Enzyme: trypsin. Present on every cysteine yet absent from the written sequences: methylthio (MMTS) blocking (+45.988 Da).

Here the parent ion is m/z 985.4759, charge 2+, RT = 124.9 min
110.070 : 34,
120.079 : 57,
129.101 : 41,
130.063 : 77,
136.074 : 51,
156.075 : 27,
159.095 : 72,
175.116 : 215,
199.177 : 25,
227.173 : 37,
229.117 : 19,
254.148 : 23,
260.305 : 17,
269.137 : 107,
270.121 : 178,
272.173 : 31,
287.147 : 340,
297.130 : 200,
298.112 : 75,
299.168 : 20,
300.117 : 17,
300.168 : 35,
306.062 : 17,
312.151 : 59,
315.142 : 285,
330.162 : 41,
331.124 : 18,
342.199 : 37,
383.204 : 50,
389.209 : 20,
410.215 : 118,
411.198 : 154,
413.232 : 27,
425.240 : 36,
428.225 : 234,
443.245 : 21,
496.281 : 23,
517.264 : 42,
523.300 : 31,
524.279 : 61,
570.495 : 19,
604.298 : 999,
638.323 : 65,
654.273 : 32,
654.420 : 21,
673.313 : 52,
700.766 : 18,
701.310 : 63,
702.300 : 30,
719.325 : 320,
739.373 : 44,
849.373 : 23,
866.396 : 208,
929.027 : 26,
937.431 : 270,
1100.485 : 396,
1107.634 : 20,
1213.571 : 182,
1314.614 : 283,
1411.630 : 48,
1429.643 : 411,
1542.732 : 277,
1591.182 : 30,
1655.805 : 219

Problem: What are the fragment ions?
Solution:
mz,ion
175.116,y(1) +R
389.209,y(3) +VD
517.264,y(5) +GA
604.298,y(6) +S
719.325,y(7) +N(+0.98)
866.396,y(8) +F
937.431,y(9) +A
1100.485,y(10) +Y
1213.571,y(11) +L
1314.614,y(12) +T
1429.643,y(13) +D
1542.732,y(14) +I
1655.805,y(15) +L
315.142,b(2) +QW
428.225,b(3) +L
701.310,y(7)-H2O
702.300,y(7)-NH3
849.373,y(8)-NH3
1411.630,y(13)-H2O
297.130,b(2)-H2O
298.112,b(2)-NH3
410.215,b(3)-H2O
411.198,b(3)-NH3
523.300,b(4)-H2O
524.279,b(4)-NH3
638.323,b(5)-H2O
739.373,b(6)-H2O
287.147,a(2)
199.177,int LI-CO
227.173,int LI
229.117,int ID
272.173,int WL-CO
300.168,int WL
312.151,int IDT-H2O
330.162,int IDT
342.199,int LID
443.245,int LIDT
120.079,F immonium
136.074,Y immonium

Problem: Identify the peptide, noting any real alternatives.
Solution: {"QWLIDTLYAFN(+0.98)SGAVDR": "high"}